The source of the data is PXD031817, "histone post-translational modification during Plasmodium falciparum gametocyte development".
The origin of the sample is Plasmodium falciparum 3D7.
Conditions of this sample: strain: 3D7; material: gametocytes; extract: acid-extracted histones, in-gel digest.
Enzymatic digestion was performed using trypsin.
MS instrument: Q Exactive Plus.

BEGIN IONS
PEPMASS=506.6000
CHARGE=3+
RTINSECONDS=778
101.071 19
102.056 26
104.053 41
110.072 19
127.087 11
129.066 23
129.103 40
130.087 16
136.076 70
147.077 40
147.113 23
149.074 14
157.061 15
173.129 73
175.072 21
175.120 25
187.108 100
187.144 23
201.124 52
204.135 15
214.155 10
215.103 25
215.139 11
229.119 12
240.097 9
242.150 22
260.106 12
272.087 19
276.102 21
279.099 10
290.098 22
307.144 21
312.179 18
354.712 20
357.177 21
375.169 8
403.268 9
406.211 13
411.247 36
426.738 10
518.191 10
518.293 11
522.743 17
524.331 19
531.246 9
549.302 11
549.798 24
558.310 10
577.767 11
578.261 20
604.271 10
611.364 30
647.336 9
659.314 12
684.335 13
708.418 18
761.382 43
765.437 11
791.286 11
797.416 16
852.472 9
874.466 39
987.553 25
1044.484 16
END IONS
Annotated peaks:
- 147.113: y1
- 403.268: y3
- 518.293: y4
- 647.336: y5
- 761.382: y6
- 874.466: y7
- 987.553: y8
- 558.310: y9++
- 175.072: b2
- 290.098: b3
- 531.246: b5
- 129.103: y1-H2O
- 130.087: y1-NH3
- 549.302: y9-H2O++
- 549.798: y9-NH3++
- 157.061: b2-H2O
- 272.087: b3-H2O
- 147.077: a2
- 357.177: DIQ internal
- 101.071: Q immonium
- 102.056: E immonium
Call: SSDIQIINEDQKK - 99%
Mods: none
Chemical formula: C63H108N18O25
Explained intensity: 32%
Bond coverage: 10 of 12
Source protein: ATP-dependent 6-phosphofructokinase (PF3D7_1128300, Q8II80)
Residues: 203-215
Measured neutral mass: 1516.778 Da
Looks chimeric with: EEYDESGPSIVHR, 3+, precursor 506.57. Ions: y1 175.120, y2 312.179, y3 411.247, y4 524.331, y5 611.364, y6 708.418, y7 765.437, y8 852.472